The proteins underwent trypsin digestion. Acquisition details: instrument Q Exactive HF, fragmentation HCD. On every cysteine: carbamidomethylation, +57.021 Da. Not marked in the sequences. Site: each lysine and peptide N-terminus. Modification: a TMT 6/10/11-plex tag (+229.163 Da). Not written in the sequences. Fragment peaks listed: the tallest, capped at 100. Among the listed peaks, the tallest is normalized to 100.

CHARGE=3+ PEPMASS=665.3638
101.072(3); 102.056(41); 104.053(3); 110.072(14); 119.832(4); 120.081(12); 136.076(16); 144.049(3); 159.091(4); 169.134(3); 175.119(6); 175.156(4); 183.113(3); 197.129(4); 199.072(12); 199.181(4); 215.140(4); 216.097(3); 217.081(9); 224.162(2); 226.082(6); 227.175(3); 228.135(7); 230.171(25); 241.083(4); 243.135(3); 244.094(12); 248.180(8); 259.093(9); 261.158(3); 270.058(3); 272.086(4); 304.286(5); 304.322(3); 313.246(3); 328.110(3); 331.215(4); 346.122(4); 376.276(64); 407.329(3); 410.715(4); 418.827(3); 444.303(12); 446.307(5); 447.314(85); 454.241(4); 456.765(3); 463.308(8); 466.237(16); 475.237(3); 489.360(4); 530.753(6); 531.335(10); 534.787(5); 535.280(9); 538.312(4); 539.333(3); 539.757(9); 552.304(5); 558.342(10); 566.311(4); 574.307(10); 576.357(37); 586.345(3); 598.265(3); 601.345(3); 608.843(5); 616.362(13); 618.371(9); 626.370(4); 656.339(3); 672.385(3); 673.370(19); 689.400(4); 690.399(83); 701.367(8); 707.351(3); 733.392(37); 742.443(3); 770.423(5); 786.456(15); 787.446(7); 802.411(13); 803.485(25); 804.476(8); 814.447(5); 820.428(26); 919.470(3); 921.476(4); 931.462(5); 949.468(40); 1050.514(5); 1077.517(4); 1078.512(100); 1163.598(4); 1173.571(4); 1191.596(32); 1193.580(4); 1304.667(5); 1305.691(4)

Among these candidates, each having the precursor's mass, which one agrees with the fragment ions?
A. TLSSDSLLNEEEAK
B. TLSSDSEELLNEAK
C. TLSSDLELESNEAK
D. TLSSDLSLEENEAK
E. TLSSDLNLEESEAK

Option: B; peptide: TLSSDSEELLNEAK.

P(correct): 0.99
Annotation: y1 376.276, y2 447.314, y2^2 224.162, y3 576.357, y4 690.399, y5 803.485, b1 331.215, b2 444.303, b3 531.335, b4 618.371, b5 733.392, b6 820.428, b7 949.468, b8 1078.512, b9 1191.596, y3-H2O 558.342, y4-H2O 672.385, y4-NH3 673.370, y5-NH3 786.456, b6-H2O 802.411, b7-H2O 931.462, a7 921.476, a8 1050.514, a9 1163.598, internal-SE-H2O 199.072, internal-LL-CO 199.181, internal-EL-CO 215.140, internal-NE-CO 216.097, internal-SE 217.081, internal-NE-H2O 226.082, internal-LL 227.175, internal-LN 228.135, internal-EE-H2O 241.083, internal-EL 243.135, internal-NE 244.094, internal-EE 259.093, internal-SEE 346.122, imm. E 102.056, whole tag 230.171